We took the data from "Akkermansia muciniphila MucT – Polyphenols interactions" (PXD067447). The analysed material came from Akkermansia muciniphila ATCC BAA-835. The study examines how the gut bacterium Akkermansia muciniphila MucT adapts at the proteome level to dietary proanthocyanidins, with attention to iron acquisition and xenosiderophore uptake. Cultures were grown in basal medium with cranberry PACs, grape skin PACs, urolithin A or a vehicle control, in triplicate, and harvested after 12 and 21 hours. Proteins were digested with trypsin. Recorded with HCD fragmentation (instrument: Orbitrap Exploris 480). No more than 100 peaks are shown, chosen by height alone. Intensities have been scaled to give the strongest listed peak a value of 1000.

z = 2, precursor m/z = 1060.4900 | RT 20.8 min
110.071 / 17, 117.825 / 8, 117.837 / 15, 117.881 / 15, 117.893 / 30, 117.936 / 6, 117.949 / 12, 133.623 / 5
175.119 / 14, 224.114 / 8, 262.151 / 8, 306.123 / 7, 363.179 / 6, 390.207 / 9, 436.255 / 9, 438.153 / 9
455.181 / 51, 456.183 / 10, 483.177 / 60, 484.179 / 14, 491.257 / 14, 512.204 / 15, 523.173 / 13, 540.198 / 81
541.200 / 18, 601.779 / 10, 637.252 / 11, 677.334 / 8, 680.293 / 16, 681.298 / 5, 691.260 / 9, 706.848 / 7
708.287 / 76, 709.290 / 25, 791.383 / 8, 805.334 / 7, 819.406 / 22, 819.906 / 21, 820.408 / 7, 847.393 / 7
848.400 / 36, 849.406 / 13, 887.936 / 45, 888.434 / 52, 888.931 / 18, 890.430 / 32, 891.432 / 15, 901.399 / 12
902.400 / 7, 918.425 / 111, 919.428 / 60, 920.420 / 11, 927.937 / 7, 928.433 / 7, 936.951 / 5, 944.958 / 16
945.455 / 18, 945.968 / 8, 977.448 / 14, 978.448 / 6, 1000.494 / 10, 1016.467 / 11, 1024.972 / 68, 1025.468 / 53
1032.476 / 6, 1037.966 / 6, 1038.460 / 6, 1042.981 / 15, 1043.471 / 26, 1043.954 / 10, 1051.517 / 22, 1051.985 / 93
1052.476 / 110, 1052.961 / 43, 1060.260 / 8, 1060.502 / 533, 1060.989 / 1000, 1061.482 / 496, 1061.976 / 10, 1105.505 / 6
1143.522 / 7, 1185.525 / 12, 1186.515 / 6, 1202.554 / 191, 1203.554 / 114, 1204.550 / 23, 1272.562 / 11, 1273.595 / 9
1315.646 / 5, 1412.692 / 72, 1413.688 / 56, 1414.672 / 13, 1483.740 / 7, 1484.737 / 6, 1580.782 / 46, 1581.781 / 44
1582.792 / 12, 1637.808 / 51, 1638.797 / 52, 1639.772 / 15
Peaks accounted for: 110.071 imm H, 175.119 y1, 262.151 y2, 363.179 HGPA internal, 390.207 y3, 436.255 PIPQ internal, 455.181 a4, 456.183 a4 M+1, 483.177 b4, 484.179 b4 M+1, 491.257 y4, 512.204 a5, 523.173 b5-NH3, 540.198 b5, 541.200 b5 M+1, 601.779 y10++, 637.252 b6, 677.334 y5, 680.293 a7, 681.298 a7 M+1, 691.260 b7-NH3, 706.848 y12++, 708.287 b7, 709.290 b7 M+1, 791.383 y6, 805.334 b8, 819.406 y15++, 819.906 y15++ M+1, 820.408 y15++ M+2, 848.400 y7, 849.406 y7 M+1, 887.936 y16++, 888.434 y16++ M+1, 888.931 y16++ M+2, 890.430 a9, 891.432 a9 M+1, 901.399 b9-NH3, 902.400 b9-NH3 M+1, 918.425 b9, 919.428 b9 M+1, 944.958 y17++, 945.455 y17++ M+1, 977.448 y8, 978.448 y8 M+1, 1051.985 parent-NH3++, 1105.505 y9, 1143.522 b11, 1185.525 y10-NH3, 1202.554 y10, 1203.554 y10 M+1, 1204.550 y10 M+2, 1272.562 b12, 1315.646 y11, 1412.692 y12, 1413.688 y12 M+1, 1483.740 y13, 1484.737 y13 M+1, 1580.782 y14, 1581.781 y14 M+1, 1582.792 y14 M+2, 1637.808 y15
Ranking:
1. GC[+71.0371]NHGPAPIPQEGNWTQSR	likely, 75%
Observed mass: 2118.965 Da